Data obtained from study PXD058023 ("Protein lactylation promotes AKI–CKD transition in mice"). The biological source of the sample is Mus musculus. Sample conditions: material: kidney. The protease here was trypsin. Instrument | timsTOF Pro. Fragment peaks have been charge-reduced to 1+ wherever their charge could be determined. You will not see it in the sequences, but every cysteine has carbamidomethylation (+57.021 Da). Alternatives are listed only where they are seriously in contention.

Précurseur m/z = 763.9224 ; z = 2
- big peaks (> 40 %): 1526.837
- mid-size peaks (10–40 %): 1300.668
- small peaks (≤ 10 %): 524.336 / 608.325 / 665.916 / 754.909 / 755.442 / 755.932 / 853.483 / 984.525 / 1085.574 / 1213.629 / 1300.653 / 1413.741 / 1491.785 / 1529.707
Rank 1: LLSQTMK(+86.04)DHLVR (confidence 0.85)
Bonds covered: 7 of 11 | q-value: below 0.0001 | Protein's organism: Mus musculus | Precursor neutral mass: 1525.830 Da | Residues the ladder does not order: K7-D8, H9-R12
Labelled peaks: 524.336 y4, 754.909 precursor-H2O 2+, 853.483 y6, 984.525 y7, 1085.574 y8, 1213.629 y9, 1300.668 y10, 1413.741 y11, 1526.837 precursor